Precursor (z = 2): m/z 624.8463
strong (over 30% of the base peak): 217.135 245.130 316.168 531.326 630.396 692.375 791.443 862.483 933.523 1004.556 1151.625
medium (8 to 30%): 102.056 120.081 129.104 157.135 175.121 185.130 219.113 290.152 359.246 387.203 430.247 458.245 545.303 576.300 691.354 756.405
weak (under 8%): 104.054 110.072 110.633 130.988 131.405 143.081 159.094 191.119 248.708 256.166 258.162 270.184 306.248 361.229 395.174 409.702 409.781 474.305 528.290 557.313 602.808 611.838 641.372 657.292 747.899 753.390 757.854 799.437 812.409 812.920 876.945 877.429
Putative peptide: PFAAAVFADLAR - 0.99
Modifications: none
Calculated monoisotopic mass: 1247.6663 Da
Precursor error: +9.4 ppm
Backbone bonds with an ion: 9 of 11
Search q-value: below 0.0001
Protein: Hydroxyethylthiazole kinase (thiM, A0A4P6HJC5)
Neutral mass: 1247.678 Da
Peak identities:
F immonium: 120.08
AA internal: 143.08
LA-28 internal: 157.14
y1: 175.12
LA internal: 185.13
FA-28 internal: 191.12
a2: 217.14
FA internal: 219.11
b2: 245.13
FAA internal: 290.15
b3: 316.17
y3: 359.25
b4: 387.20
a5: 430.25
b5: 458.25
y5-17: 528.29
y5: 545.30
b6: 557.31
y6: 692.38
y7: 791.44
y8: 862.48
y9: 933.52
y10: 1004.56
y11: 1151.63

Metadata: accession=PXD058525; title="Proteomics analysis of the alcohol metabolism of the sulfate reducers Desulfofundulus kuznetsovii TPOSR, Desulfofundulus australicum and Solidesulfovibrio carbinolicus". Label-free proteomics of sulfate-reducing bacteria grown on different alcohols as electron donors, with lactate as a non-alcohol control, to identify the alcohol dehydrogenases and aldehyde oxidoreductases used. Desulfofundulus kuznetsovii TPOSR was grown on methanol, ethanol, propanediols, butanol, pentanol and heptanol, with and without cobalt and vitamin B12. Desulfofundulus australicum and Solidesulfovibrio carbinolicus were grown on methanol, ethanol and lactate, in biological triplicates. Protein cleavage by trypsin. Precursors were fragmented using HCD; instrument: Orbitrap Exploris 480.